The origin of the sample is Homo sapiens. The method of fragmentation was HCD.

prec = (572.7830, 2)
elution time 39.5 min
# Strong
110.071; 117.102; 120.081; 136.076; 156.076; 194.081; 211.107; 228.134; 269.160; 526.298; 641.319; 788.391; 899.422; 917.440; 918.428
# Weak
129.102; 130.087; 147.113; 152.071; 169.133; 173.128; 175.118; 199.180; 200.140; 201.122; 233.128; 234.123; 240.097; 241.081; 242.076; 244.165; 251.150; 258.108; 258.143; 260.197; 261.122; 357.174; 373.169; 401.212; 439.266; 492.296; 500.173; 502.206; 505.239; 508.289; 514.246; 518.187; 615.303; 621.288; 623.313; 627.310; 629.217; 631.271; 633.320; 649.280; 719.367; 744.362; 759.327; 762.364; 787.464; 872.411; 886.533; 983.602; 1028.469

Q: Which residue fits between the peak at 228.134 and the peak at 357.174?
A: The two peaks differ by 129.040; this matches glutamate (E), residue mass 129.043.

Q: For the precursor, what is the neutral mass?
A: 1143.551 Da, which is the difference m/z − 1.00728 multiplied by 2.

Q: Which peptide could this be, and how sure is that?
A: VQEFN[Deamidated]SGLLH
How sure: 99%

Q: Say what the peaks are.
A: y1 = 156.076, y2 = 269.160, y4 = 439.266, y5 = 526.298, y6 = 641.319, y7 = 788.391, y8 = 917.440, b2 = 228.134, b3 = 357.174, y2-H2O = 251.150, y5-H2O = 508.289, y6-H2O = 623.313, y8-H2O = 899.422, y9-NH3 = 1028.469, y9-H2O++ = 514.246, b2-NH3 = 211.107, a2 = 200.140, internal QE-H2O = 240.097, internal QE = 258.108, internal SGL = 258.143, internal N[Deamidated]SGL = 373.169, immonium H = 110.071, immonium F = 120.081

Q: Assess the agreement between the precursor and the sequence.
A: The calculated value is m/z 572.7853, and the resulting error is -4.0 ppm.

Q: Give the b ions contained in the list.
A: b2 and b3.

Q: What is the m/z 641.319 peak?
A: The m/z 641.319 peak is y6, meaning the last 6 residues (NSGLLH), charge 1+.

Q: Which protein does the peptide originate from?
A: AT-rich interactive domain-containing protein 1B (ARID1B, Q8NFD5), residues 1879 to 1888.